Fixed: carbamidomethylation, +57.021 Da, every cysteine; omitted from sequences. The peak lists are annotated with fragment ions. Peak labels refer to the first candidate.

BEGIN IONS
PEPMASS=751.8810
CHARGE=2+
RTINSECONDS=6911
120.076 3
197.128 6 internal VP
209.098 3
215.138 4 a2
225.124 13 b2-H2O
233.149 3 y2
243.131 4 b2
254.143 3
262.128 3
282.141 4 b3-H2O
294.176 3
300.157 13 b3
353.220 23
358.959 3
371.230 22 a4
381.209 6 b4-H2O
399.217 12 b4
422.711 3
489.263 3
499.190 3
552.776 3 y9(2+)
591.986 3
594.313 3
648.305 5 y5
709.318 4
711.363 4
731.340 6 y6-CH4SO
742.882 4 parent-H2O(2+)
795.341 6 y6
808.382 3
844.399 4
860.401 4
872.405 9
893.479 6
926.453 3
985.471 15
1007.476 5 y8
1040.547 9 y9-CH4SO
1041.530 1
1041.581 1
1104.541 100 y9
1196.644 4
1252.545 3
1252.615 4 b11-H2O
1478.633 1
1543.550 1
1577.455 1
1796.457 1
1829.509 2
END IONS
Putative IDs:
1. ELGVPIVM[Oxidation]HDYLT - 0.99
Modified residues: oxidation on M8
Precursor error: -0.8 ppm
Bond coverage: 7 of 12
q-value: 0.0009
Specificity: one end was not made by the enzyme

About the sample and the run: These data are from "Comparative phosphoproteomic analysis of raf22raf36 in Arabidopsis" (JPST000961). Species: Arabidopsis thaliana. Peptides were generated by digestion with trypsin. MS instrument: TripleTOF 5600.